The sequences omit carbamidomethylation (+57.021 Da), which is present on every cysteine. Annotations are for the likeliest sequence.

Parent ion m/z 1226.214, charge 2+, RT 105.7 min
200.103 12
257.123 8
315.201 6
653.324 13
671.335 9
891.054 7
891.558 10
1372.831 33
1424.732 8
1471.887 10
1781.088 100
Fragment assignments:
315.201 → y3 +PAK
1372.831 → y13
1471.887 → y14 +V
1781.088 → y17 +PVL
891.054 → y17++
200.103 → b2 +AQ
257.123 → b3 +G
671.335 → b7
653.324 → b7-H2O
891.558 → y17++ 13C
Peptide: AQGVDTVPVLVGPVSYLLLSKPAK
Confidence: highly likely, 90%
Next best: nothing close
Modified residues: none; Chemical formula: C114H191N27O32; Monoisotopic mass: 2450.4148 Da; Bond coverage: 6 of 23; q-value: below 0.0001

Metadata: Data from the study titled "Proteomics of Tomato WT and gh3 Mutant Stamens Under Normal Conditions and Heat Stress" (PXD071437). The origin of the sample is Solanum lycopersicum. Proteomes of tomato Micro-Tom wild type and gh3 mutant stamens are compared. Stamens from 10 mm buds were sampled under normal conditions and after 5 days of heat stress. The design tests genotype and heat effects. Recorded for this sample: strain: Micro-Tom; material: stamens from 10 mm floral buds. Peptides were produced with trypsin as the protease. MS used: Q Exactive.